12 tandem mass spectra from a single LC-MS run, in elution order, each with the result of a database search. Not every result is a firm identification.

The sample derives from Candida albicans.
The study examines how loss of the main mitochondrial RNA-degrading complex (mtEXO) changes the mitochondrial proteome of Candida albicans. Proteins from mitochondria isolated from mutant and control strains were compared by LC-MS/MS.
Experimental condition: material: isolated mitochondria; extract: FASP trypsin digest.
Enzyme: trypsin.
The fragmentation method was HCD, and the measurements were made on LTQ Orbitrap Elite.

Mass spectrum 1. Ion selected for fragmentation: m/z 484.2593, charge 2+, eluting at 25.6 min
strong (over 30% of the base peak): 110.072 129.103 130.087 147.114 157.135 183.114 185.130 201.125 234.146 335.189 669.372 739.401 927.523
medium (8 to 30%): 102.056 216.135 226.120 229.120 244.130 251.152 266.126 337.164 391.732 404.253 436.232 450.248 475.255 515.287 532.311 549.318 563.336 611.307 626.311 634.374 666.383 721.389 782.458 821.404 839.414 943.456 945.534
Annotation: 147.11 y1 +K, 626.31 y5, 739.40 y6 +I, 229.12 b2 +EV, 821.40 b7, 129.10 y1-H2O, 130.09 y1-NH3, 244.13 y2-H2O, 721.39 y6-H2O, 102.06 a1, 201.13 a2, 475.26 p-H2O++
Peptide: EVIDKVDK plus a sodium ion in place of a proton (+21.982 Da), site not determined
Confidence: 0.40
Runners-up: n/a

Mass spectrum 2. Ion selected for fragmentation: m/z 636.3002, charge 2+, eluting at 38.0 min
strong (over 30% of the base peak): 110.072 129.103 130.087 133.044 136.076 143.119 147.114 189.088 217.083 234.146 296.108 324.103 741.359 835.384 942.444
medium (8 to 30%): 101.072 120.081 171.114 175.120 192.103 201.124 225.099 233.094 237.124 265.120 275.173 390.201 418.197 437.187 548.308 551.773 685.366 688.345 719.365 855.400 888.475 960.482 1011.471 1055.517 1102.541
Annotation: none
Peptide: not identified

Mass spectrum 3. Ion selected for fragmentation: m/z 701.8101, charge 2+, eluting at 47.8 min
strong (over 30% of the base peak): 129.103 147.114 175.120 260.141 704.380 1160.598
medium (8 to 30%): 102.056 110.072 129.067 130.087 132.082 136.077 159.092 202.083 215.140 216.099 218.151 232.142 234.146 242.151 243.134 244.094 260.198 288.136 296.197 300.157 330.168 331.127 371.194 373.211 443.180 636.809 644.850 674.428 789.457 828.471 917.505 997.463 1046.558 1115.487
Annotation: 147.11 y1 +K, 234.15 y2 +S, 1115.49 y10, 288.14 b2 +TW, 129.10 y1-H2O, 130.09 y1-NH3, 260.14 a2, 331.13 int ESN, 102.06 imm(E), 159.09 imm(W)
Peptide: TWEESNESALSK with a sodium ion in place of a proton (+21.982 Da) (unlocalised)
Confidence: 0.40
Runners-up: n/a

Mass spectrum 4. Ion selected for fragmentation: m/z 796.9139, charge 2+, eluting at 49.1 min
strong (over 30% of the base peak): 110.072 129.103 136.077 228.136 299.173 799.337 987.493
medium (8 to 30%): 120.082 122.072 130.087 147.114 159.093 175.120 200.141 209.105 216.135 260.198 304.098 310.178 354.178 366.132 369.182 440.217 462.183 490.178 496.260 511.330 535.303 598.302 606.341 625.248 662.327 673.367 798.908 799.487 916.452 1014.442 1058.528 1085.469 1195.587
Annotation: 175.12 y1 +R, 673.37 y6, 916.45 y9 +GAD, 987.49 y10 +A, 1058.53 y11 +A, 1195.59 y12 +H, 598.30 y12++, 228.14 b2 +NI, 299.17 b3 +A, 535.30 b5 +VH, 606.34 b6 +A, 496.26 b11++, 200.14 a2, 110.07 imm(H)
Peptide: NIAVHAAGADAAIQDR
Confidence: 0.99
Runners-up: n/a
Modifications: none | Chemical formula: C66H109N23O23 | Theoretical neutral mass: 1591.8067 Da | Share of listed intensity explained: 40% | Stretches of unproven order: N1-I2, G8-D10, A12-D15

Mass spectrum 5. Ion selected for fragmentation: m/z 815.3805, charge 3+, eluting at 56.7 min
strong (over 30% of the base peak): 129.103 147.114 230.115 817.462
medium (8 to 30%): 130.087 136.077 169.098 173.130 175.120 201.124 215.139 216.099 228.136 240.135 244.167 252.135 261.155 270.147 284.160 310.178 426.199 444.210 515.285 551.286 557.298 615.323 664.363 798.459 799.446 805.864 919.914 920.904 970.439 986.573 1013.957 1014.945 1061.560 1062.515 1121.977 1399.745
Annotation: 147.11 y1 +K, 310.18 y2 +Y, 919.91 y16++, 970.44 y17++ +T, 1013.96 y18++ +S, 201.12 b2 +LS, 129.10 y1-H2O, 130.09 y1-NH3, 284.16 b3-H2O, 173.13 a2, 136.08 imm(Y)
Peptide: LSTNSTGDDDSDDRLGQNQLYK via the M+2 peak
Confidence: 0.90
Runners-up: n/a
Modifications: none | Chemical formula: C98H156N30O43 | Theoretical neutral mass: 2441.0943 Da | Share of listed intensity explained: 32% | Stretches of unproven order: L1-S2, T3-N4, G7-L20

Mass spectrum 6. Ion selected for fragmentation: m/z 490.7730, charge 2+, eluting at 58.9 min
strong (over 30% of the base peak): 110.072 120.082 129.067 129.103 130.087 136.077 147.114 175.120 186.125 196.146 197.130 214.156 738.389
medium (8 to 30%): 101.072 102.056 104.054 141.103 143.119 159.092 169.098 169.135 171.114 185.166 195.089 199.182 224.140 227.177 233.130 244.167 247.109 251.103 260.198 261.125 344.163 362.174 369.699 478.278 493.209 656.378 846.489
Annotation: 147.11 y1 +K, 478.28 y4 +TMV, 738.39 y6 +PY, 369.70 y6++, 129.10 y1-H2O, 130.09 y1-NH3, 224.14 b2-H2O, 101.07 a1, 214.16 a2, 344.16 int PYT-H2O, 362.17 int PYT, 493.21 int PYTM, 104.05 imm(M), 136.08 imm(Y)
Peptide: QIPYTMVK via the M+1 peak
Confidence: 0.60
Runners-up: n/a

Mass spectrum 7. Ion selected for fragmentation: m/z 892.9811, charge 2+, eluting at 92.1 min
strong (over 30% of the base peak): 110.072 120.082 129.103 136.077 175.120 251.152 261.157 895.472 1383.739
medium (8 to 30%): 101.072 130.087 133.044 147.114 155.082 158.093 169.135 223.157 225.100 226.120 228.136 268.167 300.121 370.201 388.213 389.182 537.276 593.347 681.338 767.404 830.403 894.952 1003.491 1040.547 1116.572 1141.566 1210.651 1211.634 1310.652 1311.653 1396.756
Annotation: 147.11 y1 +K, 261.16 y2 +N, 1040.55 y8, 1210.65 y10 +AV, 1396.76 y12 +SV, 767.40 y13++ +H, 251.15 b2 +LH, 388.21 b3 +H, 129.10 y1-H2O, 130.09 y1-NH3, 370.20 b3-H2O, 223.16 a2, 225.10 int HS, 228.14 int IN, 110.07 imm(H), 120.08 imm(F), 136.08 imm(Y)
Peptide: LHHSVAVINYLFENK via the M+1 peak
Confidence: 0.99
Runners-up: n/a
Modifications: none | Chemical formula: C83H126N22O22 | Theoretical neutral mass: 1782.9417 Da | Share of listed intensity explained: 53% | Stretches of unproven order: L1-H2, S4-V5, A6-V7, I8-E13

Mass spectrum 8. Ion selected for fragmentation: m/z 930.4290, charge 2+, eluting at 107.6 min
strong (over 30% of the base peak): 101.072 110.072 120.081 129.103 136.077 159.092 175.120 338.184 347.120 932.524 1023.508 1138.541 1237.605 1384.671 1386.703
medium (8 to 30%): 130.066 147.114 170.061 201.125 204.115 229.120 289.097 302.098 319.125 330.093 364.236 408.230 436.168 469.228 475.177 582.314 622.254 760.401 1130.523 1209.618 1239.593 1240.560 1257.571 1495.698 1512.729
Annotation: 175.12 y1 +R, 338.18 y2 +Y, 469.23 y3 +M, 582.31 y4 +L, 1023.51 y9, 1138.54 y10 +D, 1237.61 y11 +V, 1384.67 y12 +F, 1512.73 y13 +Q, 347.12 b2 +WC[+57.0215], 475.18 b3 +Q, 622.25 b4 +F, 1495.70 y13-NH3, 319.13 a2, 289.10 int C[+57.0215]Q, 436.17 int C[+57.0215]QF, 101.07 imm(Q), 120.08 imm(F), 136.08 imm(Y), 159.09 imm(W)
Peptide: WC[+57.0215]QFVDGNNGVLMYR via the M+1 peak
Confidence: 0.99
Runners-up: n/a
Modifications: carbamidomethylation on C2 | Chemical formula: C82H119N23O23S2 | Theoretical neutral mass: 1857.8291 Da | Share of listed intensity explained: 61% | Stretches of unproven order: W1-C2, G7-V11

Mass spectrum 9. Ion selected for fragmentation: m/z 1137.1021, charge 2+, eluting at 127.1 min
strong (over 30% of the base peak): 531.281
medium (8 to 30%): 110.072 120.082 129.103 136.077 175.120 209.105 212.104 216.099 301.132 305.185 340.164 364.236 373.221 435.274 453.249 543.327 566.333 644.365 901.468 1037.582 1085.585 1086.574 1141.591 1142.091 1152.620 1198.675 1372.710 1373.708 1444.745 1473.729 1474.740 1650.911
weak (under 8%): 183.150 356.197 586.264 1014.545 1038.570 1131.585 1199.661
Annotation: 305.19 y3 +SAK, 531.28 y5 +PE, 644.37 y6 +I, 901.47 y9 +DAA, 1014.55 y10 +L, 1085.59 y11 +A, 1198.68 y12 +I, 1650.91 y16, 216.10 b2 +TN, 129.10 y1-H2O, 340.16 int PNQ, 356.20 int NQI, 453.25 int PNQI, 566.33 int PNQII, 120.08 imm(F)
Peptide: TNTGFTPNQIIALDAAIPESAK via the M+1 peak
Confidence: 0.90
Runners-up: n/a
Modifications: none | Chemical formula: C100H162N26O34 | Theoretical neutral mass: 2271.1747 Da | Share of listed intensity explained: 48% | Stretches of unproven order: T1-N2, T3-T6, P7-I10, D14-A16, P18-E19, S20-K22

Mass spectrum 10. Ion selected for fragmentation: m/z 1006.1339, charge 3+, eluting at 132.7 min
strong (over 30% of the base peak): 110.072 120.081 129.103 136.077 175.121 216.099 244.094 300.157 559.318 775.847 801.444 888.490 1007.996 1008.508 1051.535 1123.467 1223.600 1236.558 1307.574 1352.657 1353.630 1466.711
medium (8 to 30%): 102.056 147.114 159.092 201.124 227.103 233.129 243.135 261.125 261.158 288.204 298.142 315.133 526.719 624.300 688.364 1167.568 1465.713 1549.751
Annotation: 175.12 y1 +R, 288.20 y2 +I, 559.32 y5 +AAE, 688.36 y6 +E, 801.44 y7 +L, 888.49 y8 +S, 1051.54 y9 +Y, 1223.60 y11 +GD, 1352.66 y12 +E, 1465.71 y13 +L, 526.72 b10++, 1123.47 b11 +A, 1236.56 b12 +L, 1307.57 b13 +A, 775.85 b15++ +NE, 201.12 int SL, 216.10 int QD-CO, 243.14 int EL, 244.09 int QD, 300.16 int DAL, 315.13 int ANE, 102.06 imm(E), 110.07 imm(H), 136.08 imm(Y), 1466.71 y13 isotope
Peptide: AAEEHGQDVDALANELEGDYSLEAAEIR via the M+1 peak
Confidence: 0.95
Runners-up: n/a
Modifications: none | Chemical formula: C126H195N35O51 | Theoretical neutral mass: 3014.3741 Da | Share of listed intensity explained: 68% | Stretches of unproven order: A1-D10, N14-E15, G18-D19, A24-E26

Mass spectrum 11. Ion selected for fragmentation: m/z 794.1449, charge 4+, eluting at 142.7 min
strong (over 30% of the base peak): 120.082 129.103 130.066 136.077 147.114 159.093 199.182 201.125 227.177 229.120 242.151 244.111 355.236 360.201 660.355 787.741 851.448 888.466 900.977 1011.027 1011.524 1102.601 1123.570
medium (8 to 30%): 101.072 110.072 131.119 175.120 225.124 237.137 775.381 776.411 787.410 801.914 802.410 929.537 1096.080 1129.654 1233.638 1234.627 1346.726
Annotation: none
Peptide: unassigned

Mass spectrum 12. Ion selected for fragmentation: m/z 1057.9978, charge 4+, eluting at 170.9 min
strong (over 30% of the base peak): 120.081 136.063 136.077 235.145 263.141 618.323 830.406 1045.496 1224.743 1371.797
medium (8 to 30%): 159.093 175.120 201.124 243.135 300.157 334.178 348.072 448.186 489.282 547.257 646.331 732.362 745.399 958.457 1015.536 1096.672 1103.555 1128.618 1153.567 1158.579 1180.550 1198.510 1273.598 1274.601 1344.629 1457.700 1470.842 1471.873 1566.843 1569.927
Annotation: 175.12 y1 +R, 489.28 y4 +SIN, 618.32 y5 +E, 830.41 y7 +PD, 958.46 y8 +Q, 1045.50 y9 +S, 1158.58 y10 +L, 1273.60 y11 +D, 1344.63 y12 +A, 1457.70 y13 +I, 263.14 b2 +VY, 334.18 b3 +A, 732.36 b7-H2O, 235.15 a2, 201.12 int LS, 300.16 int ALD, 136.08 imm(Y), 1274.60 y11 isotope
Peptide: VYALDTSQDHTEC[+57.0215]MQMLQDAGIYVIADLSQPDESINR via the M+2 peak
Confidence: 0.85
Runners-up: n/a
Modifications: carbamidomethylation on C13 | Chemical formula: C178H280N48O65S3 | Theoretical neutral mass: 4225.9242 Da | Share of listed intensity explained: 53% | Stretches of unproven order: V1-Y2, L4-V24, P31-D32, S34-N36